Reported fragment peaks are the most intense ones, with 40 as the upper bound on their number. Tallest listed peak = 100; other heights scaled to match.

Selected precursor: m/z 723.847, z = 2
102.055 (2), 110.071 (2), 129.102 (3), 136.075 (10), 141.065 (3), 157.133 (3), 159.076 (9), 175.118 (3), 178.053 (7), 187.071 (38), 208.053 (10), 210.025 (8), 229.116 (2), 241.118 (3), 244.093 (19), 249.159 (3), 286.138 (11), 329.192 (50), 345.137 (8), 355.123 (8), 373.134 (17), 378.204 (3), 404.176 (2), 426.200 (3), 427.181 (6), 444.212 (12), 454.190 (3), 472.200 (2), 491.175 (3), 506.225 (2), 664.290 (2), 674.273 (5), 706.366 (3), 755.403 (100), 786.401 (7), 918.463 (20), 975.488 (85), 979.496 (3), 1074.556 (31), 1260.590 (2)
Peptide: GEGEVGYPTIDGPR (prob. 99%)
PTMs: none
Monoisotopic mass: 1445.6787 Da
Intensity explained: 82%
Bonds covered: 8 of 13
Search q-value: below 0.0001
Source protein: Peroxynitrite isomerase (RAM_46240, A0A9R0UEC6)
Species: Amycolatopsis mediterranei
Neutral mass: 1445.679 Da
Stretches of unproven order: G1-E2, P8-D11, G12-P13
Annotated peaks: y1 175.118, y3 329.192, y7 755.403, y7^2 378.204, y8 918.463, y9 975.488, y10 1074.556, b2 187.071, b3 244.093, b4 373.134, b5 472.200, b4-H2O 355.123, b5-H2O 454.190, b7-H2O 674.273, a2 159.076, a4 345.137, int(EV) 229.116, int(GEV) 286.138, immonium E 102.055, immonium Y 136.075

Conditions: Derived from Amycolatopsis mediterranei S699. Experimental condition: material: cells. Digest: trypsin. Acquisition instrument: Q Exactive.